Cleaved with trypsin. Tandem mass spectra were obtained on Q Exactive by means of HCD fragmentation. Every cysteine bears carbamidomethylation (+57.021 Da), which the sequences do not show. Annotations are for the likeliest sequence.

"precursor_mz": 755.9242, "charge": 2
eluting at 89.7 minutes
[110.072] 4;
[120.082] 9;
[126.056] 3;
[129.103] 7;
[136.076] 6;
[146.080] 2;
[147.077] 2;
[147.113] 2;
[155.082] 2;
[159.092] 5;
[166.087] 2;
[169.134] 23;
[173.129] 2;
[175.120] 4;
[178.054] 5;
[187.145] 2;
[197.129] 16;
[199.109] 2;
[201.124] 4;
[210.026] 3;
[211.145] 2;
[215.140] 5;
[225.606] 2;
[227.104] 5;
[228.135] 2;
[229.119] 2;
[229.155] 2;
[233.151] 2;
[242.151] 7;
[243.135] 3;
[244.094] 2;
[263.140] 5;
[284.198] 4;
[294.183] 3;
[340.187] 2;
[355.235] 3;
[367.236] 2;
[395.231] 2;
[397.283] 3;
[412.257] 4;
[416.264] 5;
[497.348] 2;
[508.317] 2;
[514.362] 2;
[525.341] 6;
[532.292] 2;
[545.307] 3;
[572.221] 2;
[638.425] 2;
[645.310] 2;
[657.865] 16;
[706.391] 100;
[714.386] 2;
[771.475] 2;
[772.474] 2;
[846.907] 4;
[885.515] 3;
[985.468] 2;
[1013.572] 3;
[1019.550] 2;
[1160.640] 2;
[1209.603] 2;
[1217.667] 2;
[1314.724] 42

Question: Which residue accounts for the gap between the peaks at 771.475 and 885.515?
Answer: Difference 114.040, in line with asparagine (N) (residue mass 114.043).

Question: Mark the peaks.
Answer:
175.120 y_1 +R
416.264 y_4 +GLA
545.307 y_5 +E
771.475 y_7 +LL
885.515 y_8 +N
1013.572 y_9 +Q
1160.640 y_10 +F
1217.667 y_11 +G
1314.724 y_12 +P
657.865 y_12^2
706.391 y_13^2 +P
197.129 b_2 +VP
294.183 b_3 +P
169.134 a_2
155.082 internal PG
215.140 internal LE-CO
228.135 internal NL
242.151 internal GLA
243.135 internal LE
120.082 imm. F

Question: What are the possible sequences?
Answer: VPPGFQNLLEGLAR [high]

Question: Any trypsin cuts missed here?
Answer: No site was missed.

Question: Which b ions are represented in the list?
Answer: b2 and b3.

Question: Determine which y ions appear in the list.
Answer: y1, y4, y5, y7, y8, y9, y10, y11, y12 and y13.